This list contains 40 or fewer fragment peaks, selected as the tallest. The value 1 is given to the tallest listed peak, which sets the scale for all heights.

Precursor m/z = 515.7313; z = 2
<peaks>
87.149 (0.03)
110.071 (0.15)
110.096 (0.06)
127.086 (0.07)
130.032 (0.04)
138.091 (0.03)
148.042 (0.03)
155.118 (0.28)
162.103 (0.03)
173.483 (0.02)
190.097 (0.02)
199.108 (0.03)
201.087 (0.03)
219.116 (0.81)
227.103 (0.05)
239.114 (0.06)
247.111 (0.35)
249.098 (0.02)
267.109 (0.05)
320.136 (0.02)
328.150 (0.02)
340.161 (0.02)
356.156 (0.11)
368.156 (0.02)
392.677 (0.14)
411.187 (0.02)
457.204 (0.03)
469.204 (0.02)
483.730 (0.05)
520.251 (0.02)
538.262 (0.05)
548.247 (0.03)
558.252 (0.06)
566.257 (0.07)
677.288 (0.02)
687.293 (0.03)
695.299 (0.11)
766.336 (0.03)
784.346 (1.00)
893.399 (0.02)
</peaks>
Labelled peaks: imm H at 110.071 | PE-28 internal at 199.108 | y2-18 at 201.087 | a2 at 219.116 | PE internal at 227.103 | TH internal at 239.114 | b2 at 247.111 | HE-18 internal at 249.098 | HE internal at 267.109 | PET internal at 328.150 | TTH internal at 340.161 | y3 at 356.156 | THE internal at 368.156 | y7^2 at 392.677 | y4 at 457.204 | ETTH internal at 469.204 | precursor-64^2 at 483.730 | y5 at 558.252 | PETTH internal at 566.257 | y6 at 687.293 | PETTHE internal at 695.299 | y7-18 at 766.336 | y7 at 784.346
Plausible peptides:
- M(+15.99)VPETTHEA | confident
Modified residues: oxidation on M1; Theoretical neutral mass: 1029.4437 Da; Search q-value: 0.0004; From protein: RING-type E3 ubiquitin-protein ligase PPIL2 (PPIL2, Q13356); Organism: Homo sapiens; Order not shown by the fragments: M1-V2, H7-A9

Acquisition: Sample source (organism): Homo sapiens. The samples were not digested with a protease. MS2 spectra: HCD, acquired on Orbitrap Fusion.